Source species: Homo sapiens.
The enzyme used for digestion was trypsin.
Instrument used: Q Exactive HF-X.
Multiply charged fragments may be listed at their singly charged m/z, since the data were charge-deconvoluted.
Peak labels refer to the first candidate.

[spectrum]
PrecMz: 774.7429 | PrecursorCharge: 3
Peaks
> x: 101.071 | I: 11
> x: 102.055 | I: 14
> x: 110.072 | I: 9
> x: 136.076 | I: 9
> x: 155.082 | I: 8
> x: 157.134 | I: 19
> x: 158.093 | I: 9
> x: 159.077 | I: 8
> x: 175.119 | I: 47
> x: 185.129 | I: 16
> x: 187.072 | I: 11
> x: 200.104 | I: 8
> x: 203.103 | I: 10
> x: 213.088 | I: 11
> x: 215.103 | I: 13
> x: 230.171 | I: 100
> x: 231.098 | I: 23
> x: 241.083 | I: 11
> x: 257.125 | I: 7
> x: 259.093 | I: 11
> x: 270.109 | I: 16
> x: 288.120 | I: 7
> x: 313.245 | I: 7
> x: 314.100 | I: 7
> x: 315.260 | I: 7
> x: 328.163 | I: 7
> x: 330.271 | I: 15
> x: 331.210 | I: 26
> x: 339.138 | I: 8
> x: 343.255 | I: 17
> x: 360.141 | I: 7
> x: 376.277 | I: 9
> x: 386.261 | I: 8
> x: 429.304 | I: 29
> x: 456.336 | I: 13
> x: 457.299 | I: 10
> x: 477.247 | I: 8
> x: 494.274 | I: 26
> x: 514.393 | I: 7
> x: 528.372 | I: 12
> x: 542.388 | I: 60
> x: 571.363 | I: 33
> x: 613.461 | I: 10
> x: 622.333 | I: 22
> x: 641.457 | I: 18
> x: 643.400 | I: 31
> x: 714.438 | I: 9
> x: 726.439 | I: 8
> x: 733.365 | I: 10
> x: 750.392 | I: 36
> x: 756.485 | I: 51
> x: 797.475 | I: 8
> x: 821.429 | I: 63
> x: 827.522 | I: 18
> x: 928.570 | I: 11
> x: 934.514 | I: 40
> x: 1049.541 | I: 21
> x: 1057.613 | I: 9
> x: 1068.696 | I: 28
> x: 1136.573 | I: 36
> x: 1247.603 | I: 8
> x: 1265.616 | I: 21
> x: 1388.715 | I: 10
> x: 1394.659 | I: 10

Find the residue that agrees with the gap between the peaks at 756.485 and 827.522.
A gap of 71.037 fits alanine (A), residue mass 71.037.

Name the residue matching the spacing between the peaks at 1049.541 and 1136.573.
Subtraction gives 87.032, which matches the residue mass of serine (S) (87.032).

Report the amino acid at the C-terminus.
Arginine (R).

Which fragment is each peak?
175.119: y1
331.210: y3
494.274: y4
622.333: y5
750.392: y6
821.429: y7
934.514: y8
1049.541: y9
1136.573: y10
1265.616: y11
1394.659: y12
185.129: b2
542.388: b3
641.457: b4
756.485: b5
827.522: b6
928.570: b7
1057.613: b8
1388.715: b11
158.093: y1-NH3
477.247: y4-NH3
733.365: y6-NH3
1247.603: y11-H2O
157.134: a2
514.393: a3
613.461: a4
159.077: internal-DA-CO
187.072: internal-DA
200.104: internal-AQ
203.103: internal-TE-CO
213.088: internal-TE-H2O
215.103: internal-VD
231.098: internal-TE
241.083: internal-EE-H2O
257.125: internal-QQ
259.093: internal-EE
270.109: internal-DAT-H2O
288.120: internal-DAT
328.163: internal-AQQ
360.141: internal-TEE
429.304: internal-AK(+229.16)
528.372: internal-AK(+229.16)V
643.400: internal-AK(+229.16)VD
101.071: immonium Q
102.055: immonium E
136.076: immonium Y
230.171: tag ion

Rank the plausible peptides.
LAK(+229.16)VDATEESDLAQQYGVR - 0.99

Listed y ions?
y1, y3, y4, y5, y6, y7, y8, y9, y10, y11 and y12.

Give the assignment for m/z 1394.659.
That's y12 at m/z 1394.659, in other words the last 12 residues (EESDLAQQYGVR), charge 1+.

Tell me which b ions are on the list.
b2, b3, b4, b5, b6, b7, b8 and b11.

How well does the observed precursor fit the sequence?
The error is +0.1 ppm relative to the theoretical m/z of 774.7428.